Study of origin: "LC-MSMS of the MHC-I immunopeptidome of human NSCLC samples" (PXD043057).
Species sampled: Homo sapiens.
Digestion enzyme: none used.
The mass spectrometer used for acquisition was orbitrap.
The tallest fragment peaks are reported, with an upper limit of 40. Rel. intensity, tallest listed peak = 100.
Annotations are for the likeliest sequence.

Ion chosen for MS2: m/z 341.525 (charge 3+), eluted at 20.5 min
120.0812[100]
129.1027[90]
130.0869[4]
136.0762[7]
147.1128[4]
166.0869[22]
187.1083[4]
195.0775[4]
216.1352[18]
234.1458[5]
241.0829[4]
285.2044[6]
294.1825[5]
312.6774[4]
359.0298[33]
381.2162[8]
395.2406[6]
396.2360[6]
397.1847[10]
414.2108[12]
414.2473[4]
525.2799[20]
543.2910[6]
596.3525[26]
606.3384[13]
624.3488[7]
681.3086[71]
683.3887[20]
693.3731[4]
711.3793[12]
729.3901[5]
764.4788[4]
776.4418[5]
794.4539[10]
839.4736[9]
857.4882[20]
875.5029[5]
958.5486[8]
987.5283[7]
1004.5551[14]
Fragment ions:
166.0869  y1 +F
294.1825  y2 +K
381.2162  y3 +S
764.4788  y6 +RKV
543.2910  b4
729.3901  b6 +VS
857.4882  b7 +K
241.0829  b2-H2O
397.1847  b3-H2O
525.2799  b4-H2O
624.3488  b5-H2O
312.6774  b5-H2O 2+
711.3793  b6-H2O
839.4736  b7-H2O
396.2360  internal ERK-H2O
414.2473  internal ERK
120.0812  imm(F)
Sequences that fit: {"EERKVSKF": "99%"}
Mods: none
Chemical formula: C45H75N13O14
Theoretical neutral mass: 1021.5556 Da
Cleavages seen: 5 of 7
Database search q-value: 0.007
Measured neutral mass: 1021.553 Da
Residues the ladder does not order: R3-K4